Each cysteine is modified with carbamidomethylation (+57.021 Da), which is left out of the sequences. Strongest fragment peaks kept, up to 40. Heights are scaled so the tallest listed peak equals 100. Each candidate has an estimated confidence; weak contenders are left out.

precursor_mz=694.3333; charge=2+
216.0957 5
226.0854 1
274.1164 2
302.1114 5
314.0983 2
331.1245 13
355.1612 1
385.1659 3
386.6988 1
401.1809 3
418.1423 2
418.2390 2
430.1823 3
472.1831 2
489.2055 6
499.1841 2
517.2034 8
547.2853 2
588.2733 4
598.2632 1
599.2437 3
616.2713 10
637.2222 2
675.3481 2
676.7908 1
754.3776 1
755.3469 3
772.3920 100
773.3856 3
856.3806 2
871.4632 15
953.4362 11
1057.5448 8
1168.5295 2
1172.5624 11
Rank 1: SQDWVPQEGSVR, probability 0.99
Precursor error: -0.5 ppm; Explained intensity: 86%; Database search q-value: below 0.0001; Precursor neutral mass: 1386.652 Da; Stretches of unproven order: S1-Q2, G9-R12
Matched peaks: y4 418.2390, y5 547.2853, y6 675.3481, y7 772.3920, y7++ 386.6988, y8 871.4632, y9 1057.5448, y10 1172.5624, b2 216.0957, b3 331.1245, b4 517.2034, b5 616.2713, y7-H2O 754.3776, b3-NH3 314.0983, b4-H2O 499.1841, b5-H2O 598.2632, b5-NH3 599.2437, a4 489.2055, a5 588.2733, int DW-CO 274.1164, int DW 302.1114, int PQE 355.1612, int DWV 401.1809

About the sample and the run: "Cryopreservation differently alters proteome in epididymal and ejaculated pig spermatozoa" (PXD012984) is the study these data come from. The sample material stems from Sus scrofa domesticus. Experimental condition: material: spermatozoa. The digestion used trypsin. Measured on TripleTOF 5600.